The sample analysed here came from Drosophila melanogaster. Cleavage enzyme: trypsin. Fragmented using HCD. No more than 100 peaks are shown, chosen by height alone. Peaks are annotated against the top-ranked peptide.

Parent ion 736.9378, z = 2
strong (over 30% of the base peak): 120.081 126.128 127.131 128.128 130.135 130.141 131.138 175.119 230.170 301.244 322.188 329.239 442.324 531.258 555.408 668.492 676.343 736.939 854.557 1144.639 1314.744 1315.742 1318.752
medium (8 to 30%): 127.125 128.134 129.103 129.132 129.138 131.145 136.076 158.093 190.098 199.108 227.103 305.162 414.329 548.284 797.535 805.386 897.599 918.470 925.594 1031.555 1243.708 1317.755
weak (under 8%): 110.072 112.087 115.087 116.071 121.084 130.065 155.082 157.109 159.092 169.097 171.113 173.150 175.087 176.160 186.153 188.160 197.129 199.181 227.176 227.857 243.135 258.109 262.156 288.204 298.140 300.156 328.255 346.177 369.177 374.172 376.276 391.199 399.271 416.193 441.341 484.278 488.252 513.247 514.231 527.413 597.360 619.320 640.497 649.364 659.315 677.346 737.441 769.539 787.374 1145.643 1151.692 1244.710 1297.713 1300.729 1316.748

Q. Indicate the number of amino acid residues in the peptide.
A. 11 residues long.

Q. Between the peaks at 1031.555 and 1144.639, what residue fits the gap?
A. The step is 113.084; leucine or isoleucine (L/I) has residue mass 113.084 and matches it.

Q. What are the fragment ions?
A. 175.119 -> y1 +R | 322.188 -> y2 +F | 548.284 -> y4 +PE | 619.320 -> y5 +A | 676.343 -> y6 +G | 805.386 -> y7 +E | 918.470 -> y8 +L | 1031.555 -> y9 +L | 1144.639 -> y10 +L | 329.239 -> b1 +[TMT6plex]-V | 442.324 -> b2 +L | 555.408 -> b3 +L | 668.492 -> b4 +L | 797.535 -> b5 +E | 854.557 -> b6 +G | 925.594 -> b7 +A | 1151.692 -> b9 +PE | 157.109 -> y1-H2O | 158.093 -> y1-NH3 | 305.162 -> y2-NH3 | 531.258 -> y4-NH3 | 659.315 -> y6-NH3 | 787.374 -> y7-H2O | 301.244 -> a1 | 414.329 -> a2 | 527.413 -> a3 | 640.497 -> a4 | 769.539 -> a5 | 897.599 -> a7 | 736.939 -> prec^2+ | 169.097 -> internal AP | 199.108 -> internal PE-CO | 199.181 -> internal LL-CO | 227.103 -> internal PE | 227.176 -> internal LL | 243.135 -> internal LE | 258.109 -> internal EGA | 298.140 -> internal APE | 300.156 -> internal LEG | 374.172 -> internal PEF | 112.087 -> imm. R-NH3 | 120.081 -> imm. F | 230.170 -> whole tag | 126.128 -> reporter | 127.125 -> reporter | 127.131 -> reporter | 128.128 -> reporter | 128.134 -> reporter | 129.132 -> reporter | 129.138 -> reporter | 130.135 -> reporter | 130.141 -> reporter | 131.138 -> reporter | 131.145 -> reporter | 121.084 -> imm. F M+1 | 677.346 -> y6 M+1 | 737.441 -> prec^2+ M+1 | 1145.643 -> y10 M+1

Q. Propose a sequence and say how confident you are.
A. [TMT6plex]-VLLLEGAPEFR
Confidence: 99%